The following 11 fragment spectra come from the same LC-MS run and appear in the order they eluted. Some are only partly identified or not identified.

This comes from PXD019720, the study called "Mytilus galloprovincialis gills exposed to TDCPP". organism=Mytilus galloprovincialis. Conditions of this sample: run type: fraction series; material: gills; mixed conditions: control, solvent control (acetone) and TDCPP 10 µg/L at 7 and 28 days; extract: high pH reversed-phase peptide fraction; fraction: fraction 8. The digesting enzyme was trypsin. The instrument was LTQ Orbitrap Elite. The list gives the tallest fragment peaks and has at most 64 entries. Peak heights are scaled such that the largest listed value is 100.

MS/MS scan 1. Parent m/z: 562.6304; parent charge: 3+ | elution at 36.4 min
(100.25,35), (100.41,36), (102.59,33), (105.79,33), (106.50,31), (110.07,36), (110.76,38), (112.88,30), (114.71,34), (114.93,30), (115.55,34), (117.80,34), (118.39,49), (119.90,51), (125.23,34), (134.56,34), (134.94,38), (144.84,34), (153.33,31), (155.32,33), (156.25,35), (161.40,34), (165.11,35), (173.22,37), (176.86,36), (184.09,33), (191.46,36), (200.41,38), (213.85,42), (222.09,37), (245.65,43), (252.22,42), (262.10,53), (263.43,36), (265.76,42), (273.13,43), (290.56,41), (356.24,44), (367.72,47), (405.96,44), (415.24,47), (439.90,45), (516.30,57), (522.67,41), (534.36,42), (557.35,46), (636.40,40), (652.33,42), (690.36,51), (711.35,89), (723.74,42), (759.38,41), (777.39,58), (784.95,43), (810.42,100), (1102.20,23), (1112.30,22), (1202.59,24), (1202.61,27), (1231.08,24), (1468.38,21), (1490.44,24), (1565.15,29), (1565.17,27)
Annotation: 810.42 = y8, 711.35 = y7, 777.39 = b7, 516.30 = b4, 690.36 = b6, 759.38 = b7-H2O, 110.07 = imm H
Proposed sequence: [TMT6plex]-AGSASSSVVGSPAHSR - good, 90%
Bond coverage: 5 of 15
Precursor neutral mass: 1684.869 Da

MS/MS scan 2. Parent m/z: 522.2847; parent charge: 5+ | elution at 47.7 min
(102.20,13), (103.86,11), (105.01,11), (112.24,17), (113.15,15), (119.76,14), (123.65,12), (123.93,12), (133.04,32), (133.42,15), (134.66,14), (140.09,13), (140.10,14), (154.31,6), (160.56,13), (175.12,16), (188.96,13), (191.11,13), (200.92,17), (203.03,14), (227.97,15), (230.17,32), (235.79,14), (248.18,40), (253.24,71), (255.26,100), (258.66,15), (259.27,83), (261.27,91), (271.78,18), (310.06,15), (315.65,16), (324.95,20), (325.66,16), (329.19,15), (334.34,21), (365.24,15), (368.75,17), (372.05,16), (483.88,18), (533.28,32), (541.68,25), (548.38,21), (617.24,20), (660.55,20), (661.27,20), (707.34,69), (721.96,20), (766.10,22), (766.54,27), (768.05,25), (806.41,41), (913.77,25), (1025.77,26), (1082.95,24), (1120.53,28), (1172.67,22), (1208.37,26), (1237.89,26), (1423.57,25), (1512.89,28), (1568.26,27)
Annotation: 707.34 = b5, 806.41 = b6, 230.17 = cleaved tag, 133.04 = imm C(cam), 533.28 = b3, 175.12 = y1
Proposed sequence: [TMT6plex]-STDSSVC[Carbamidomethyl]PGK[TMT6plex]VK[TMT6plex]TTHC[Carbamidomethyl]R - good, 90%
Bond coverage: 4 of 16
Precursor neutral mass: 2606.387 Da

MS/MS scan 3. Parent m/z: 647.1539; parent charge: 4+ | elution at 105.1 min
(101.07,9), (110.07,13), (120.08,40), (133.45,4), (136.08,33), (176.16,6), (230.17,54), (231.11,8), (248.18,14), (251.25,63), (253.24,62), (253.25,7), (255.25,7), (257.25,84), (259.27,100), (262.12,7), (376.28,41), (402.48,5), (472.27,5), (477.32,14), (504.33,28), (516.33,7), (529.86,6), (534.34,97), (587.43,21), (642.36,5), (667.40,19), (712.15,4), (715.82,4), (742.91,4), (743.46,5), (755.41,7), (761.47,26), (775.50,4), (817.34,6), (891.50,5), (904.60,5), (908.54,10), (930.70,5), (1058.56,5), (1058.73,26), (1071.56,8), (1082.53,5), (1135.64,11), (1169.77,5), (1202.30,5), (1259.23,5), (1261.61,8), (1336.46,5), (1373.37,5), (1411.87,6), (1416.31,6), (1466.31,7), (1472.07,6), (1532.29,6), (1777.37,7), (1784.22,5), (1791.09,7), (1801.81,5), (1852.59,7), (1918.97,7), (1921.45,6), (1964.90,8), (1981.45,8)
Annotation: 534.34 = y3, 230.17 = cleaved tag, 376.28 = y1, 120.08 = imm F, 761.47 = y5, 1058.73 = b3, 587.43 = b1, 477.32 = y2, 908.54 = y6, 101.07 = imm Q, 516.33 = y3-H2O, 529.86 = b3^2+, 743.46 = y5-H2O, 891.50 = y6-NH3, 775.50 = b8^2+
Proposed sequence: [TMT6plex]-K[TMT6plex]K[TMT6plex]NPPTPVQFNLGTK[TMT6plex] - firm, 99%
Bond coverage: 8 of 14
Precursor neutral mass: 2584.586 Da

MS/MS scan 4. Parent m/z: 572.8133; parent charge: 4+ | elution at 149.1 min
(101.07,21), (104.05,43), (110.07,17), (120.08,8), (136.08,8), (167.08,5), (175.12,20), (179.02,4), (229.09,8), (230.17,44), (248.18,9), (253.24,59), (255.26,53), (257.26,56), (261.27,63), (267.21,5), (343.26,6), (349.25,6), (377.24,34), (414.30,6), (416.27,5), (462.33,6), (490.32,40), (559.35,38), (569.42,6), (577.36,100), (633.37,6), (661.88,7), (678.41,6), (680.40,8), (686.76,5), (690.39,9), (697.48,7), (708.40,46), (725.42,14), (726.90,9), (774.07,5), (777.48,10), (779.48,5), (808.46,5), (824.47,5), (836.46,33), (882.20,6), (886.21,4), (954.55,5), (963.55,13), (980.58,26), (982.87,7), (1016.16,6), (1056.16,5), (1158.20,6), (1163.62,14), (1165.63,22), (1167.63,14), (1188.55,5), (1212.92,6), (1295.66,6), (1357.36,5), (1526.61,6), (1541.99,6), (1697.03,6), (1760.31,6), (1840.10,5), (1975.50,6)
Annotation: 577.36 = b3, 708.40 = b4, 230.17 = cleaved tag, 104.05 = imm M, 490.32 = b2, 559.35 = b3-H2O, 377.24 = b1, 836.46 = b5, 980.58 = y6, 101.07 = imm Q, 175.12 = y1, 963.55 = y6-NH3, 777.48 = y4-NH3, 690.39 = b4-H2O, 726.90 = y11^2+, 229.09 = GGN internal, 680.40 = a4, 136.08 = imm Y, 120.08 = imm F, 349.25 = a1, 678.41 = y3-NH3, 462.33 = a2, 808.46 = a5
Proposed sequence: [TMT6plex]-FISMQMGGNLGEVYK[TMT6plex]R - good, 90%
Bond coverage: 7 of 15
Precursor neutral mass: 2287.224 Da

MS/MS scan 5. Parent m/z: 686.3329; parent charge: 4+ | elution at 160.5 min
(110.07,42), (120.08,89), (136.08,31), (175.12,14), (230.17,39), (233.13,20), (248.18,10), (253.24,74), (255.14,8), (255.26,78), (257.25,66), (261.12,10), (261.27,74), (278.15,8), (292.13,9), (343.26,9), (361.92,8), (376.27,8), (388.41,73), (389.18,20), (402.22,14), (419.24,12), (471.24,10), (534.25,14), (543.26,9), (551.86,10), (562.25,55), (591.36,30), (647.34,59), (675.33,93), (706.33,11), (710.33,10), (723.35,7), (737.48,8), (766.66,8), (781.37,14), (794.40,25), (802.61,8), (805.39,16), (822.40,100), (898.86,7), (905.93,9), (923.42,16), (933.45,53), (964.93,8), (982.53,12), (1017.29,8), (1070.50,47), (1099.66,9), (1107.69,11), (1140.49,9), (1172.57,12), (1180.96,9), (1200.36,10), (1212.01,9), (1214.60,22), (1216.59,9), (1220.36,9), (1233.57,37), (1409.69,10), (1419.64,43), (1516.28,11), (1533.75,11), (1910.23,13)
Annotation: 822.40 = b5, 675.33 = b4, 120.08 = imm F, 647.34 = a4, 562.25 = b3, 933.45 = y8, 1070.50 = y9, 1419.64 = y11, 110.07 = imm H, 230.17 = cleaved tag, 1233.57 = y10, 136.08 = imm Y, 794.40 = a5, 233.13 = PY-CO internal, 389.18 = PYQ internal, 805.39 = y7, 534.25 = a3, 175.12 = y1, 402.22 = b2, 706.33 = y6, 261.12 = PY internal, 710.33 = y11^2+, 292.13 = YQ internal, 543.26 = y5
Proposed sequence: [TMT6plex]-GDC[Carbamidomethyl]LFIPYQWYHQVYSHSGR - firm, 99%
Bond coverage: 12 of 19
Precursor neutral mass: 2741.302 Da

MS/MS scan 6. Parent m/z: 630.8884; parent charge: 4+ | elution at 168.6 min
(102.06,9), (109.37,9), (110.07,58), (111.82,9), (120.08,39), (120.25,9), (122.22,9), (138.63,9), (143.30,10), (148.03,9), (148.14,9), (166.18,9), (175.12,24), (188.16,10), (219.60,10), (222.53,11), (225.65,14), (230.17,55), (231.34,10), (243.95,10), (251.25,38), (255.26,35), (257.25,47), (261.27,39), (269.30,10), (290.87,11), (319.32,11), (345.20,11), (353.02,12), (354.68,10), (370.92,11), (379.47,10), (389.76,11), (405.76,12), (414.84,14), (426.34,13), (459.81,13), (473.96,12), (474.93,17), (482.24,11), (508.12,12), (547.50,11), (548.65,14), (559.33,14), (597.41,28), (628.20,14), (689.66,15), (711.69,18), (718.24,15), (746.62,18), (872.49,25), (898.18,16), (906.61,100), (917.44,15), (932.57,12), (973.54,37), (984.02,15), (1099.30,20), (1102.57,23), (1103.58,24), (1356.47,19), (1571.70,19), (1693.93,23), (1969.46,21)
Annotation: 906.61 = y8, 110.07 = imm H, 230.17 = cleaved tag, 120.08 = imm F, 973.54 = b7, 597.41 = y5, 872.49 = b6, 175.12 = y1, 559.33 = b3, 345.20 = b1, 102.06 = imm E
Proposed sequence: [TMT6plex]-DLTLAETFHK[TMT6plex]PIVPVLLR - good, 90%
Bond coverage: 7 of 17
Precursor neutral mass: 2519.524 Da

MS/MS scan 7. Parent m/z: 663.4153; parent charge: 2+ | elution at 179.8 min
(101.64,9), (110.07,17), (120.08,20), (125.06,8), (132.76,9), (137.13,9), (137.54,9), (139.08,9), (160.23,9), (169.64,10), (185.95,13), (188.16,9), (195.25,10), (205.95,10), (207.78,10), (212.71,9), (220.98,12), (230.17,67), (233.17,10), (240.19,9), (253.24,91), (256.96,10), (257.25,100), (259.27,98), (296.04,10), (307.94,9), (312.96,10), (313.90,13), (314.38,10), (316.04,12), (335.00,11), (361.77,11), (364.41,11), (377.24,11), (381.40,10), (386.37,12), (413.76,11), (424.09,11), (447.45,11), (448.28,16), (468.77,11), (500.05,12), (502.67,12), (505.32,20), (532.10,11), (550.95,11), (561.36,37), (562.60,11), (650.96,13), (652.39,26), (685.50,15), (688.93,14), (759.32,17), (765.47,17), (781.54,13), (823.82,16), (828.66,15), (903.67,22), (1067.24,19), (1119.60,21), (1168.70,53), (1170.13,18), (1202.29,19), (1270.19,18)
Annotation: 230.17 = cleaved tag, 561.36 = b3, 652.39 = y3, 120.08 = imm F, 505.32 = y2, 765.47 = y4, 448.28 = b2, 377.24 = b1
Proposed sequence: [TMT6plex]-FALIFEK[TMT6plex] - tentative, 45%; else [TMT6plex]-FALLFEK[TMT6plex] - tentative, 45%
The sequence fits with Ile and with Leu.
Precursor neutral mass: 1324.816 Da

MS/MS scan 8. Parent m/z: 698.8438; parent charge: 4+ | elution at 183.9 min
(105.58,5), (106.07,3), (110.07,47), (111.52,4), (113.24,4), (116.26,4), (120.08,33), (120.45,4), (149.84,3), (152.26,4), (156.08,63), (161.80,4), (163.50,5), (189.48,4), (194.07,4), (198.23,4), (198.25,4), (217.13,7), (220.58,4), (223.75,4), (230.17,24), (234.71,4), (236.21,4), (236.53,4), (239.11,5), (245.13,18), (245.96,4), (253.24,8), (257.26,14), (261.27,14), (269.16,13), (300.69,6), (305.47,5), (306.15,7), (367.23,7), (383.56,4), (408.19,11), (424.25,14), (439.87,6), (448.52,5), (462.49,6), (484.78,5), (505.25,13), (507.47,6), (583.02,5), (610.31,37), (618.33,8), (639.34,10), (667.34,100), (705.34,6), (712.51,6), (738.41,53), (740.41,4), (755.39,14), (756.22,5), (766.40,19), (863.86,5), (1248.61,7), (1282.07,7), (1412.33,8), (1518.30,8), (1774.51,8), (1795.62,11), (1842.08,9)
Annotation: 667.34 = b5, 156.08 = y1, 738.41 = a6, 110.07 = imm H, 610.31 = b4, 120.08 = imm F, 230.17 = cleaved tag, 766.40 = b6, 245.13 = PF internal, 755.39 = PPFYIH internal, 424.25 = b2, 269.16 = y2, 505.25 = PPFY internal, 408.19 = PFY internal, 639.34 = a5, 618.33 = PPFYI internal, 306.15 = FTG internal, 217.13 = PF-CO internal, 367.23 = b1, 705.34 = y6, 239.11 = HT internal
Proposed sequence: [TMT6plex]-HGADGVPPFYIHTMSTFTGFMLH - good, 90%
Bond coverage: 8 of 22
Precursor neutral mass: 2791.346 Da

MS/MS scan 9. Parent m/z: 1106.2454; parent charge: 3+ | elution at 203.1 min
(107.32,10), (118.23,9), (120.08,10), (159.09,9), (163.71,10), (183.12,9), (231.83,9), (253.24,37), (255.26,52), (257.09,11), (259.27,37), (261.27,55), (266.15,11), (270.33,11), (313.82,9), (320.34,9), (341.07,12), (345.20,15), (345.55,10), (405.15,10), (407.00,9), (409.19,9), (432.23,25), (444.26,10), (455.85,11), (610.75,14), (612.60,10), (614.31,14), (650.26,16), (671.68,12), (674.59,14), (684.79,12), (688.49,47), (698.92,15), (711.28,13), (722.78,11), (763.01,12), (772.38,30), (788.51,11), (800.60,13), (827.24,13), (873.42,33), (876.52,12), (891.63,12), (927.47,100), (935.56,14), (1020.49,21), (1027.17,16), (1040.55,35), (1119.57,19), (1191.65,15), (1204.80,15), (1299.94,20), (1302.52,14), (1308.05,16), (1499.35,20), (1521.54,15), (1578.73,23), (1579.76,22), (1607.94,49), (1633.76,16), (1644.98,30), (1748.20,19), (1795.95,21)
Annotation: 927.47 = y9, 1607.94 = y13, 1040.55 = y10, 873.42 = b6, 772.38 = b5, 432.23 = b2, 1578.73 = b12, 1020.49 = b7, 1119.57 = b8, 345.20 = b1, 120.08 = imm F, 444.26 = y4, 159.09 = imm W
Proposed sequence: [TMT6plex]-DSPWGTFVGTWDMPLK[TMT6plex]IPGNTNPTAR - good, 90%
Bond coverage: 11 of 25
Precursor neutral mass: 3315.714 Da

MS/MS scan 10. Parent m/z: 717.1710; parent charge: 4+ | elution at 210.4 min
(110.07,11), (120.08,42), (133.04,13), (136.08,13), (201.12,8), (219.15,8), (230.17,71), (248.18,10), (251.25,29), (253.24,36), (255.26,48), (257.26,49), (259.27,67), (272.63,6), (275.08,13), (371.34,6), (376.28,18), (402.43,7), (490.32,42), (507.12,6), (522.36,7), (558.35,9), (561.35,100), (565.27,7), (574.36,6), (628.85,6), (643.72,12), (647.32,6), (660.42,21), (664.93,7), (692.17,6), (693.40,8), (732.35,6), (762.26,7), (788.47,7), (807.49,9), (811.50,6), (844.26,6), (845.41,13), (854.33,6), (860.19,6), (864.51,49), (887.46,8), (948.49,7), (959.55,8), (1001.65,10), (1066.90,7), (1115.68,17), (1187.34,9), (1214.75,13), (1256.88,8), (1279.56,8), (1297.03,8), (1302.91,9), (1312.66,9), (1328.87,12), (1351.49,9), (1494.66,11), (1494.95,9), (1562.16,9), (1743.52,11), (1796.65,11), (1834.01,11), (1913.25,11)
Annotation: 561.35 = y3, 230.17 = cleaved tag, 864.51 = y6, 120.08 = imm F, 490.32 = y2, 660.42 = y4, 376.28 = y1, 1115.68 = b6, 133.04 = imm C(cam), 1214.75 = b7, 1001.65 = b5, 807.49 = y5, 558.35 = b6^2+
Proposed sequence: [TMT6plex]-K[TMT6plex]GPFLNVINC[Carbamidomethyl]ISSLGFVANK[TMT6plex] - good, 90%
Bond coverage: 9 of 19
Precursor neutral mass: 2864.655 Da

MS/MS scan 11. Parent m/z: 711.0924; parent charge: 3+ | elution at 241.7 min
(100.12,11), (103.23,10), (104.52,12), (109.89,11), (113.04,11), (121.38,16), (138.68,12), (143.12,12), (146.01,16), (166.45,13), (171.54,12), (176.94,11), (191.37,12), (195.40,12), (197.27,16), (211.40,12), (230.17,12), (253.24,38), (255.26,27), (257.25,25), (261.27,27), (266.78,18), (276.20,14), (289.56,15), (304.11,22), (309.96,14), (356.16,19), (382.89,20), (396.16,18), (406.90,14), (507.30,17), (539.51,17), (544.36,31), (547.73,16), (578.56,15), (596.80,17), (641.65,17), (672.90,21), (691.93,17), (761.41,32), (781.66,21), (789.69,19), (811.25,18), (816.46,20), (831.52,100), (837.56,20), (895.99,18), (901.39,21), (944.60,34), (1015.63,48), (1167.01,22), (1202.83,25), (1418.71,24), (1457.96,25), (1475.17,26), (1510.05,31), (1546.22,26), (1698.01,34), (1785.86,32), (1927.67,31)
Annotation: 831.52 = b5, 1015.63 = b7, 944.60 = b6, 761.41 = y5, 544.36 = y3, 230.17 = cleaved tag
Proposed sequence: [TMT6plex]-LFIIDLAILEGC[Carbamidomethyl]PAK[TMT6plex] - good, 90%
Bond coverage: 5 of 14
Precursor neutral mass: 2130.255 Da